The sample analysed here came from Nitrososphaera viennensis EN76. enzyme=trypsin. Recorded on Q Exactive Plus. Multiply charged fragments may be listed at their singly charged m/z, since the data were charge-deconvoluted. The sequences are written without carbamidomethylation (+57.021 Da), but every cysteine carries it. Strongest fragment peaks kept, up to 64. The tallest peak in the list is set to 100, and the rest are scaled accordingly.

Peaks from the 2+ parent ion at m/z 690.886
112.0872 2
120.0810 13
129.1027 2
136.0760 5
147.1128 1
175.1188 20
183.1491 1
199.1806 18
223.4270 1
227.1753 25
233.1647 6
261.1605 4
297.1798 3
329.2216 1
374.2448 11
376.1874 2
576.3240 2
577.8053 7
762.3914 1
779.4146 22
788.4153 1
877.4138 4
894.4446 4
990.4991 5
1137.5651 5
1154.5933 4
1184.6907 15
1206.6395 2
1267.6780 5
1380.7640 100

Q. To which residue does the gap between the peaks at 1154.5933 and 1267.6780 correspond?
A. gap=113.0847; residue=leucine or isoleucine (L/I); residue mass=113.0841

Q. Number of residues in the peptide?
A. The peptide has 11 residues.

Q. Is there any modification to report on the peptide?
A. No.

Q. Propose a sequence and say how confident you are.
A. ILFLDADYVRR [firm]

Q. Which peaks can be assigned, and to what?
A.
- y1+, 175.1188
- y6+, 779.4146
- y7+, 894.4446
- y9+, 1154.5933
- y9++, 577.8053
- y10+, 1267.6780
- b2+, 227.1753
- b3+, 374.2448
- b7+, 788.4153
- b10+, 1206.6395
- y4-NH3+, 576.3240
- y6-NH3+, 762.3914
- y7-NH3+, 877.4138
- y8-NH3+, 990.4991
- y9-NH3+, 1137.5651
- a2+, 199.1806
- prec+, 1380.7640
- internal LF-CO, 233.1647
- internal LF, 261.1605
- internal FLD, 376.1874
- immonium R-NH3, 112.0872
- immonium F, 120.0810
- immonium Y, 136.0760

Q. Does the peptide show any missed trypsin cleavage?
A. 1, on the C-terminal side of R10.

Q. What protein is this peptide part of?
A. Putative aspartokinase (NVIE_021110, A0A060HLL3), residues 376 to 386.

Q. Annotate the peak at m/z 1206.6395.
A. The annotation at m/z 1206.6395 is b10+, which stands for the first 10 residues (ILFLDADYVR), charge 1+.